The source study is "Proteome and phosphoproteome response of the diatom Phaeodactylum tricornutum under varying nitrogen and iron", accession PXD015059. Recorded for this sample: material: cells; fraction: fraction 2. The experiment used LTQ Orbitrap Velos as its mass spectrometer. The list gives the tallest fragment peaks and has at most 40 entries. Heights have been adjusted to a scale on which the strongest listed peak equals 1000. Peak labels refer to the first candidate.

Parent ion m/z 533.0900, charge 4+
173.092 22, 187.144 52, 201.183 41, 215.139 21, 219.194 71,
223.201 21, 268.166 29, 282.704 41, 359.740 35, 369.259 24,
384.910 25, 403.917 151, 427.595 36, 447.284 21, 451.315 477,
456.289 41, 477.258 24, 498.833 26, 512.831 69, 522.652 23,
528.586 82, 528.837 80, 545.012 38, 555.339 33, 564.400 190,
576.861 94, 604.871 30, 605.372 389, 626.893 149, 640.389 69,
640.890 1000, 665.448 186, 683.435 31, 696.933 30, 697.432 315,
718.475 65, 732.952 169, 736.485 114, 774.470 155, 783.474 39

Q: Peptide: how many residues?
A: Its length is 12 residues.

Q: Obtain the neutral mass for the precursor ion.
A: 2128.331 Da. Working: subtract the proton mass 1.00728 from the m/z, then multiply by 4.

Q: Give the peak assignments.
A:
- y1+, 451.315
- y2+, 564.400
- y2++, 282.704
- y3+, 665.448
- y4+, 736.485
- b1++, 369.259
- b3++, 456.289
- b4++, 512.831
- b5++, 576.861
- b6++, 605.372
- b7++, 640.890
- b8++, 697.432
- b9++, 732.952
- b10++, 783.474
- y4-H2O+, 718.475
- y4-H2O++, 359.740
- b3-H2O++, 447.284
- b10-H2O++, 774.470
- parent-H2O++++, 528.586
- parent-NH3++++, 528.837
- AT internal, 173.092
- TL-CO internal, 187.144
- TL internal, 215.139

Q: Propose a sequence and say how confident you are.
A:
1) (+304.21)-K(+304.21)SSLQGAIATLK(+304.21) [almost certain]

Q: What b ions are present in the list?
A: b1, b3, b4, b5, b6, b7, b8, b9 and b10.

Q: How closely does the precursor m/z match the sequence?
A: theoretical_mz=533.0910; error=-1.8 ppm.